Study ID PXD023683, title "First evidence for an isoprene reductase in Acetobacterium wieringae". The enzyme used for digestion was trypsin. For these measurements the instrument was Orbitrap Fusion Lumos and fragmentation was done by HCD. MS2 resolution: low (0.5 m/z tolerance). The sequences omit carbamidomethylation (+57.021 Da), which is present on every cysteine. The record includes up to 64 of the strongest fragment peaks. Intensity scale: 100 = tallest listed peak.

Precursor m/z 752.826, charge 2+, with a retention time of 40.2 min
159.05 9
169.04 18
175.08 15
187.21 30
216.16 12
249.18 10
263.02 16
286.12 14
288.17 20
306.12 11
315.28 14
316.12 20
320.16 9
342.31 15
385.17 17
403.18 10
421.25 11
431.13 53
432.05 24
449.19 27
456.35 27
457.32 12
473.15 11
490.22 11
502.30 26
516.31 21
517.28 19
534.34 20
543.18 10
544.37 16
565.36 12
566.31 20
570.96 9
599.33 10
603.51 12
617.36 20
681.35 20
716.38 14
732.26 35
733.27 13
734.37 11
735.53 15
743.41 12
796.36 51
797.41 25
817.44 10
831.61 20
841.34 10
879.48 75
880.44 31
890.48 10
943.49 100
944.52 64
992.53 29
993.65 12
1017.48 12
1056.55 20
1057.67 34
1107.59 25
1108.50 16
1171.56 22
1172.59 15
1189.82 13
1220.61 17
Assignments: 175.08 -> y1, 566.31 -> y4, 681.35 -> y5, 796.36 -> y6, 943.49 -> y7, 1056.55 -> y8, 1171.56 -> y9, 187.21 -> b2, 449.19 -> b4, 288.17 -> y2-H2O, 169.04 -> b2-H2O, 316.12 -> b3-H2O, 431.13 -> b4-H2O, 544.37 -> b5-H2O, 159.05 -> a2, 421.25 -> a4, 534.34 -> a5, 306.12 -> y2 or a3, 797.41 -> y6 M+1, 944.52 -> y7 M+1, 1172.59 -> y9 M+1
Peptide candidates:
1. EGFDLFDDM(ox)IMR 0.95
2. EGFDLFDDMIM(ox)R 0.05
Mods: oxidation on M9
Share of listed intensity explained: 44%
Precursor neutral mass: 1503.637 Da